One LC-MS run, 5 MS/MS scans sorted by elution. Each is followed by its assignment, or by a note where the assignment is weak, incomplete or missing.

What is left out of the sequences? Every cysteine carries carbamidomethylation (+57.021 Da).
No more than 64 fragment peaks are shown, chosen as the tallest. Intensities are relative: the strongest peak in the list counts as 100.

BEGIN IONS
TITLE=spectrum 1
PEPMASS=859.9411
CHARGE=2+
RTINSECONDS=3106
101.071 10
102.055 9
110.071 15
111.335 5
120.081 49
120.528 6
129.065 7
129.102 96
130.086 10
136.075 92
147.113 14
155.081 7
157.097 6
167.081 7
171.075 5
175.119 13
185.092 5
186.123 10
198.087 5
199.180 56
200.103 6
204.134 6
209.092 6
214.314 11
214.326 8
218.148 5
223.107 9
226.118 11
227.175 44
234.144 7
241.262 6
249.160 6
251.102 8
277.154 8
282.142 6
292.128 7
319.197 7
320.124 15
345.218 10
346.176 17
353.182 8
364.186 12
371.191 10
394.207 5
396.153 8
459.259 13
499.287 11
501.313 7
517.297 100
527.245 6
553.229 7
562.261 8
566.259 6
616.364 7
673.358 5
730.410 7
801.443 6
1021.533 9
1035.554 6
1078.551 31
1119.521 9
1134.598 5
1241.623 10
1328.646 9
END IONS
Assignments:
int(GA-CO)	101.071
int(GA)	129.065
y1-H2O	129.102
y1-NH3	130.086
imm(Y)	136.075
y1	147.113
a2	199.180
y2	218.148
int(YS-CO)	223.107
b2	227.175
int(LY-CO)	249.160
int(YS)	251.102
int(LY)	277.154
int(YGA)	292.128
y3	319.197
int(LYS-H2O)	346.176
int(LYS)	364.186
int(PTTA)	371.191
b4-H2O	459.259
y5-H2O	499.287
y5	517.297
y6	616.364
y7	730.410
y8	801.443
y10	1021.533
y11	1078.551
y12	1241.623
y13	1328.646
Match: ILYSYGYGANVPTTAK selected as M+1 99%
Elemental formula: C80H120N18O24
Protein: Progesterone immunomodulatory binding factor 1 (Pibf1, E9Q6K3)

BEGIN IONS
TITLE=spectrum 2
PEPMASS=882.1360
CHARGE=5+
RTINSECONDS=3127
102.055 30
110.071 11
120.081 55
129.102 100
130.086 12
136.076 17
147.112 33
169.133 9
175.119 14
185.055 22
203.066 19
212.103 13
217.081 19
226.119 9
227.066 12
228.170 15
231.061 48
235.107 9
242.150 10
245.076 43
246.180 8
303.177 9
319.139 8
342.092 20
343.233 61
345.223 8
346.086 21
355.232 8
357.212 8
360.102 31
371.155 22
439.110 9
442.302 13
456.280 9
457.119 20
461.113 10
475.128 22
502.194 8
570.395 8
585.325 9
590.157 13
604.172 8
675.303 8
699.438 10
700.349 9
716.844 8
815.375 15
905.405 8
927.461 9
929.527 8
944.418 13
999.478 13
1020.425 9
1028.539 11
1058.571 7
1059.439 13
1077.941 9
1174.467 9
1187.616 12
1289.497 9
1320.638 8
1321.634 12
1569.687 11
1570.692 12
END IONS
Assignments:
imm(E)	102.055
imm(F)	120.081
y1-H2O	129.102
y1-NH3	130.086
y1	147.112
b2	228.170
y2	246.180
int(DED-H2O)	342.092
y3	343.233
int(DDD)	346.086
int(KLD)	357.212
int(DED)	360.102
y4	442.302
b4	456.280
int(DDDD)	461.113
int(DEDD)	475.128
y5	570.395
b5	585.325
y6	699.438
b6	700.349
b7	815.375
y8	929.527
b8	944.418
y9	1058.571
b9	1059.439
b10	1174.467
y10	1187.616
b11	1289.497
Match: VKLDEDDEDDDEDDEDDEDDDDDDFDEEETEEKVPVK selected as M+2 99%
Elemental formula: C175H254N40O93
Protein: Nucleophosmin (Npm1, Q61937)

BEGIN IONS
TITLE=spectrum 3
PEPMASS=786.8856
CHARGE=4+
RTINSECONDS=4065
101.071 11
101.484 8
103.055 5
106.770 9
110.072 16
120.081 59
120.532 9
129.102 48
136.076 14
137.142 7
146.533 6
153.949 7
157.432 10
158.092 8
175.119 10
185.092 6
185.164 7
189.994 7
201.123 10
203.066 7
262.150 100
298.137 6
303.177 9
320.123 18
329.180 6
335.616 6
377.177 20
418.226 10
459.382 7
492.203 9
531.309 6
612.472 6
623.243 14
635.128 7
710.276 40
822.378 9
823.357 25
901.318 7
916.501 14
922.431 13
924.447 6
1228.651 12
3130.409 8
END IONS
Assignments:
a1	101.071
imm(H)	110.072
y1-NH3	158.092
y1	175.119
int(IS)	201.123
int(SD)	203.066
y2	262.150
int(LQS)	329.180
y3	377.177
y4	492.203
y5	623.243
y6	710.276
y7	823.357
y8	922.431
Match: QIHEEEIRELQSQISDTSVVLSMDN(+0.98)SR 90%
Elemental formula: C129H214N38O51S
Protein: Keratin, type II cytoskeletal 8 (Krt8, P11679)

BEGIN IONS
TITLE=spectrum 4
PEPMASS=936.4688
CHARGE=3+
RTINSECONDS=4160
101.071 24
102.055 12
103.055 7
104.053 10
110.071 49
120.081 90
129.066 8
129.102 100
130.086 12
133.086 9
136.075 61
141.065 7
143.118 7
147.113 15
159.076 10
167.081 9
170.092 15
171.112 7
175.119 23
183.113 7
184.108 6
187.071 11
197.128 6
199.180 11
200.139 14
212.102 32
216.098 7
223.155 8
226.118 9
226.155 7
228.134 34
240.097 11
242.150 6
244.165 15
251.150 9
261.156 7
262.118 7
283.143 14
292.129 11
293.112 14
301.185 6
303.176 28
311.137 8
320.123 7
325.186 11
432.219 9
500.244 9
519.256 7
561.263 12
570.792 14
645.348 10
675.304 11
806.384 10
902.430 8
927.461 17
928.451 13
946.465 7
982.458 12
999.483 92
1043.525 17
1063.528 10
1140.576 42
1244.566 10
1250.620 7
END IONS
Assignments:
imm(E)	102.055
imm(H)	110.071
imm(F)	120.081
imm(Y)	136.075
a2	143.118
b2	171.112
y1	175.119
y10^2	570.792
y5	645.348
b7	806.384
y8	946.465
y9	1043.525
b10	1063.528
y10	1140.576
Match: GIDFHHVSAVLN(+0.98)FDLPPTAEAYVHR selected as M+1 65%; else GIDFHHVSAVLNFDLPPTAEAYVHR selected as M+2 25%
The extra dalton could be deamidation or an isotope peak.
Protein: Probable ATP-dependent RNA helicase DDX56 (Ddx56, Q9D0R4)

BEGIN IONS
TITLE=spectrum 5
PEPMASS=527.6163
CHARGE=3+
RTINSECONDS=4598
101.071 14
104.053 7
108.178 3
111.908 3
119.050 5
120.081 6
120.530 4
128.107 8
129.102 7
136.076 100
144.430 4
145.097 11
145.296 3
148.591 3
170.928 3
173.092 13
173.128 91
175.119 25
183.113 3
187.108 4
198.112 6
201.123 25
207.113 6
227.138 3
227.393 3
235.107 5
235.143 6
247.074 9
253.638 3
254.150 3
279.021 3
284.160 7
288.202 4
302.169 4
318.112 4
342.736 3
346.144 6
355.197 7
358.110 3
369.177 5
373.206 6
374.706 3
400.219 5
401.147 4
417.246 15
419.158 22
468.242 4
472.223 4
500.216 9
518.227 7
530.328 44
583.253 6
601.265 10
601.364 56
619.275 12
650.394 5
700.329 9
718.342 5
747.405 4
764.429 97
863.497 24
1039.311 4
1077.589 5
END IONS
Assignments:
imm(M)	104.053
imm(Y)	136.076
int(TA-CO)	145.097
int(TA)	173.092
a2	173.128
y1	175.119
b2-H2O	183.113
b2	201.123
int(YA-CO)	207.113
int(YA)	235.107
int(MD)	247.074
b3-H2O	284.160
b3	302.169
int(AMD)	318.112
int(MDV)	346.144
b4-H2O	355.197
b4	373.206
y2-NH3	400.219
y2	417.246
int(TAMD)	419.158
y3	530.328
b6-H2O	601.265
y4	601.364
b6	619.275
b7-H2O	700.329
b7	718.342
y5-NH3	747.405
y5	764.429
y6	863.497
y8	1077.589
Match: TVTAMDVVYALK(+114.03)R 90%
Elemental formula: C70H117N17O22S

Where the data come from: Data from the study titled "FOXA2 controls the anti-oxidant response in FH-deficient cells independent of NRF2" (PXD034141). The sample is from Mus musculus. Sample conditions: strain: Fh1-/- clone 1 cell line; material: cells; genotype: Fh1 knockout; time: 48 hours culture; extract: RIME immunoprecipitation, on-bead tryptic digest. Cleaved with trypsin. For these measurements the instrument was Q Exactive HF and fragmentation was done by HCD.